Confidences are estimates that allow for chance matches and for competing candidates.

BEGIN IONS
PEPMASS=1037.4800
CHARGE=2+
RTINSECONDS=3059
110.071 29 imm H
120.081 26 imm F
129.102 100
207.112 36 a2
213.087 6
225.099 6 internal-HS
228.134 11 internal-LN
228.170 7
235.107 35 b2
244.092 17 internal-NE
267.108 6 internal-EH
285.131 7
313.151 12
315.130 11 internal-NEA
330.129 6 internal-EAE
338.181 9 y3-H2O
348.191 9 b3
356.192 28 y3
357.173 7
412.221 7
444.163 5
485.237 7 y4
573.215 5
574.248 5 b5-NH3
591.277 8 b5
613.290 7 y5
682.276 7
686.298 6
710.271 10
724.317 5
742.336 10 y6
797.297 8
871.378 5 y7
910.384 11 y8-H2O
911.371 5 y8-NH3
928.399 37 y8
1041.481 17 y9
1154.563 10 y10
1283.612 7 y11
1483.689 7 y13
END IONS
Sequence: SFLNEAEELIGEEQEHSL
Probability: 0.99
Molecular formula: C89H136N22O35
Calculated mass: 2072.9538 Da
Error: -4.0 ppm
Bond coverage: 12 of 17
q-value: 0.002
Order not fixed by the main ion series: S1-F2, N4-E5, A6-E7, H16-L18

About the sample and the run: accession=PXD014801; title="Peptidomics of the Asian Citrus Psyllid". This sample is of Diaphorina citri origin. No protease was added before measurement. MS used: Orbitrap Fusion Lumos.